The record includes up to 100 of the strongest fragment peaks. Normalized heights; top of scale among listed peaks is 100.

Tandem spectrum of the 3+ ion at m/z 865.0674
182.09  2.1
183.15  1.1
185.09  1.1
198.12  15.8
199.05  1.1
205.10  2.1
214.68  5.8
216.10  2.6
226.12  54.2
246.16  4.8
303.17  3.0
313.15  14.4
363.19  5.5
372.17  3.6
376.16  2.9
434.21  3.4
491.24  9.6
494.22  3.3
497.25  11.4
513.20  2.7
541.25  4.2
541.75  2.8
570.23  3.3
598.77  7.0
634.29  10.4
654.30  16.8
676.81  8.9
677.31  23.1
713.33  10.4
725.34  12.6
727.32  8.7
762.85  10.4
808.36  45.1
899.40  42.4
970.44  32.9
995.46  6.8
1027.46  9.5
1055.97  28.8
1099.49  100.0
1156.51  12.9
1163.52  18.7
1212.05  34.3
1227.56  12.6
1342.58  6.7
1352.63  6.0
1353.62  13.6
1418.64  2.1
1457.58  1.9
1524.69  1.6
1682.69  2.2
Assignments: {"y2 +AR": 246.16, "y3 +G": 303.17, "y4 +M": 434.21, "y5 +G": 491.24, "y6 +Y": 654.30, "y7 +A": 725.34, "y9 +SS": 899.40, "y10 +A": 970.44, "y11 +W": 1156.51, "y12 +A": 1227.56, "y13 +D": 1342.58, "y20²⁺": 1027.46, "y21²⁺ +G": 1055.97, "y22²⁺ +S": 1099.49, "y23²⁺ +Q": 1163.52, "y24²⁺ +P": 1212.05, "y24³⁺": 808.36, "internal PQ-CO": 198.12, "internal QS": 216.10, "internal PQ": 226.12, "internal PQS": 313.15, "internal RPQD": 497.25}
Best hit: AVPQSGGTGRPQDDAWASSAYGMGAR [very high]
Calculated mass: 2592.1775 Da
Bond coverage: 16 of 25
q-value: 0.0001
Precursor neutral mass: 2592.180 Da

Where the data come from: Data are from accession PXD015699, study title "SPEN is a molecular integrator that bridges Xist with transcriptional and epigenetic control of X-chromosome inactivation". The sample derives from Mus musculus. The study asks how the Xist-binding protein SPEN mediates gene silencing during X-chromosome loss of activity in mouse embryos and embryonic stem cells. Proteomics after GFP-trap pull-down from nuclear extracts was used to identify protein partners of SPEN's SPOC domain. Sample conditions: material: nuclear extract; extract: GFP-trap immunoprecipitate. Proteins were proteolysed with trypsin. Tandem mass spectra were obtained on Q Exactive HF-X by means of HCD fragmentation.